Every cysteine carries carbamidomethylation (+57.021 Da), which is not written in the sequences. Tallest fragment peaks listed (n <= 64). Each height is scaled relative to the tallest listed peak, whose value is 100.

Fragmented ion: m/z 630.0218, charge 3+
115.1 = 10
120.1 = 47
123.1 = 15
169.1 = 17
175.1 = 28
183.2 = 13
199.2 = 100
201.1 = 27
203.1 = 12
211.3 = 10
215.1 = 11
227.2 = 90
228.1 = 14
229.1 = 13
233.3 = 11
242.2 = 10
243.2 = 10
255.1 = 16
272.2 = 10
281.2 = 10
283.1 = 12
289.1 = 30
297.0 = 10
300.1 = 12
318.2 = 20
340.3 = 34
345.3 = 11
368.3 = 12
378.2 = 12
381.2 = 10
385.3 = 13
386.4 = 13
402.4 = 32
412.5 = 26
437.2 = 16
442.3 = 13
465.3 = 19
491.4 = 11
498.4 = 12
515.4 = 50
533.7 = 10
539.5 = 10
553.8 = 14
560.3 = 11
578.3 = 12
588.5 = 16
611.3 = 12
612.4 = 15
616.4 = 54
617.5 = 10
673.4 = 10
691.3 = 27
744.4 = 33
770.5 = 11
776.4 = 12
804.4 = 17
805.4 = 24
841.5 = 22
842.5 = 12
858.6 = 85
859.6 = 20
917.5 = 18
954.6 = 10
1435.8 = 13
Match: IIIISDDFINQTLINR (confidence 99%)
Modifications: none
Theoretical neutral mass: 1887.0466 Da
Intensity explained: 50%
Cleavages seen: 12 of 15
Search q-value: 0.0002
Protein: Uncharacterized protein BU473 (BU473, P57545)
Position in protein: 40-55
Order not shown by the fragments: S5-D7
Labelled peaks:
F immonium 120.1
y1 175.1
a2 199.2
b2 227.2
y2-NH3 272.2
y2 289.1
b3 340.3
y3 402.4
y4 515.4
y5 616.4
y6 744.4
b7 770.5
y7 858.6
y7 isotope 859.6
b8 917.5
y8-NH3 954.6
y12 1435.8

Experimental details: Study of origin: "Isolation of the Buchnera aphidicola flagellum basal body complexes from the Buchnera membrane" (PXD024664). Species: Buchnera aphidicola str. APS (Acyrthosiphon pisum). Buchnera cells isolated from pea aphids, lysed (lysozyme, EDTA, Triton, DNase), pH 10, 5000g spins, 30,000g pellet in TET buffer; SDS-PAGE bands excised; C18 nanoLC-MS/MS on Orbitrap Fusion, HCD; SEQUEST/Proteome Discoverer. Cleavage enzyme: trypsin. The peptides were measured on Orbitrap Fusion. Low-resolution MS/MS; allow 0.5 m/z on fragment masses.